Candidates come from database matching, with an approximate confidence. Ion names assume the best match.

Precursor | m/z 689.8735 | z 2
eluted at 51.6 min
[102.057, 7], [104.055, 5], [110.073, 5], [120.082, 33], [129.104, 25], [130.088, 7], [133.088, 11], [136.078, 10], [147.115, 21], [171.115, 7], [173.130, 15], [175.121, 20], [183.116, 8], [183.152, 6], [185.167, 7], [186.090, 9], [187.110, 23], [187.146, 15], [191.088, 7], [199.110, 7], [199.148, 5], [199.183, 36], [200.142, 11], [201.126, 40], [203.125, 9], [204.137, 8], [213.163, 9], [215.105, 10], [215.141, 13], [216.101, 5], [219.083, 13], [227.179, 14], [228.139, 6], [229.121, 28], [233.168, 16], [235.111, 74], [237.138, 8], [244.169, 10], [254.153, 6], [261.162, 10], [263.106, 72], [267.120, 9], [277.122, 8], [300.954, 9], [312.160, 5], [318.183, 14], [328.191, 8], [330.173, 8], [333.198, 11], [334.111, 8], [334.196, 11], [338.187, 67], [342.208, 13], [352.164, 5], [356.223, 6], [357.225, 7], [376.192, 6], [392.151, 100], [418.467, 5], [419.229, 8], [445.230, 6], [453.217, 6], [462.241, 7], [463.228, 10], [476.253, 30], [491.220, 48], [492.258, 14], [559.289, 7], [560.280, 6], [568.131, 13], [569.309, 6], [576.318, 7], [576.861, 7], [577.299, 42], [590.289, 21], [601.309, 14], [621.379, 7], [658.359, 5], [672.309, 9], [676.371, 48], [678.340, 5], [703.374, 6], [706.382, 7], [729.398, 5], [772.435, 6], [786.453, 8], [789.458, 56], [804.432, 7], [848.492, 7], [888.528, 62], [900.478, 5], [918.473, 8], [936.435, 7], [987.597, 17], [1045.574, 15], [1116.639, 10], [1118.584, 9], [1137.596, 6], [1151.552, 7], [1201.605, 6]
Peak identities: 147.115 y1 +K; 204.137 y2 +G; 318.183 y3 +N; 419.229 y4 +T; 476.253 y5 +G; 577.299 y6 +T; 676.371 y7 +V; 789.458 y8 +I; 888.528 y9 +V; 987.597 y10 +V; 1116.639 y11 +E; 263.106 b2 +DF; 392.151 b3 +E; 491.220 b4 +V; 590.289 b5 +V; 703.374 b6 +I; 129.104 y1-H2O; 130.088 y1-NH3; 187.110 y2-NH3; 559.289 y6-H2O; 560.280 y6-NH3; 658.359 y7-H2O; 330.173 y7-NH3++; 772.435 y8-NH3; 235.111 a2; 463.228 a4; 173.130 internal VT-CO; 183.116 internal VT-H2O; 185.167 internal VI-CO; 199.148 internal VV; 201.126 internal VT; 213.163 internal VI; 216.101 internal TN; 229.121 internal EV; 277.122 internal FE; 328.191 internal EVV; 376.192 internal FEV; 102.057 imm(E); 120.082 imm(F)
Assignment: DFEVVIVTGTNGK, probability 99%
Modifications: none
Molecular formula: C61H99N15O21
Monoisotopic mass: 1377.7140 Da
Precursor mass error: +13.4 ppm
Intensity explained: 60%
Bonds covered: 11 of 12
Protein: Lipid II isoglutaminyl synthase (glutamine-hydrolyzing) subunit MurT (murT, A0A5F0MXP9)
Residues: 48-60
Species: Carnobacterium divergens
Measured neutral mass: 1377.732 Da
Residues the ladder does not order: D1-F2

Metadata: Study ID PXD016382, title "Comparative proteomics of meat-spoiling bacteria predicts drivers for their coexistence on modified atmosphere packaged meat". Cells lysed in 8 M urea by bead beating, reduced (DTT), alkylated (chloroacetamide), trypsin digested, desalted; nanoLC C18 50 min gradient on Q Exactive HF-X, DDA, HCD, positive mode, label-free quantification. Sample conditions: material: bacterial cells; medium: meat simulation medium; time: exponential growth phase. The proteins were cleaved with trypsin. Recorded with HCD fragmentation (instrument: Q Exactive HF-X).